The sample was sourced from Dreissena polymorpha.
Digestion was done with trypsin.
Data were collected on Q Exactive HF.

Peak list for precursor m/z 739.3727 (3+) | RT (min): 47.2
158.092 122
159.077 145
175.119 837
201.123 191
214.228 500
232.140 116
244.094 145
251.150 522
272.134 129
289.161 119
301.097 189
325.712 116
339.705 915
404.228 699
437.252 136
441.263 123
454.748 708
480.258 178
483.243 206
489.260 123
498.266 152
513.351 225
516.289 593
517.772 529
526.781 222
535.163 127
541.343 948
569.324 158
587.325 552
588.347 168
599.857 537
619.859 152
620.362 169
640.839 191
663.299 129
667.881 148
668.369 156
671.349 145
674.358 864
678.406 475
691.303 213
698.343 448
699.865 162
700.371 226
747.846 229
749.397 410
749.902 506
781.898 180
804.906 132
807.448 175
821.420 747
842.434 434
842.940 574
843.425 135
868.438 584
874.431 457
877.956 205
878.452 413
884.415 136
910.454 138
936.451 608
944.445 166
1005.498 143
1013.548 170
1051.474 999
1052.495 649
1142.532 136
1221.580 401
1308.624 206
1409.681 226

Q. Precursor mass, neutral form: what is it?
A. By the relation M = (m/z − 1.00728) × 3, M is 2215.096 Da.

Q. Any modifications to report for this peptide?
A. None to report.

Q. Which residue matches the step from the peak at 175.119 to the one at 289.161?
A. That is a gap of 114.042, so it matches asparagine (N) (residue mass 114.043).

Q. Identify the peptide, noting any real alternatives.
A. RLTGLHETSGIDDFSAGVANR
Confidence in the match: 99%

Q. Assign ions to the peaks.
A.
  158.092 y1-NH3
  159.077 internal TG
  175.119 y1
  251.150 internal LH
  272.134 y2-NH3
  289.161 y2
  339.705 b6^2
  404.228 b7^2
  454.748 b8^2
  489.260 b9-H2O^2
  498.266 b9^2
  513.351 a5
  516.289 y5
  517.772 b10-H2O^2
  526.781 b10^2
  541.343 b5
  587.325 y6
  640.839 b12^2
  674.358 y7
  678.406 b6
  698.343 b13^2
  807.448 b7
  821.420 y8
  936.451 y9
  1051.474 y10
  1221.580 y12
  1308.624 y13
  1409.681 y14

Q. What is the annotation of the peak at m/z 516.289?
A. Identity of m/z 516.289: y5 - the last 5 residues (GVANR), charge 1+.

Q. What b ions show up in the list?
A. b5, b6, b7, b8, b9, b10, b12 and b13.

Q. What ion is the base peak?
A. m/z 1051.474 is due to y10, that is, the last 10 residues (DDFSAGVANR), charge 1+.

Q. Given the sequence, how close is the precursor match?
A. theoretical_mz=739.3733; error=-0.9 ppm.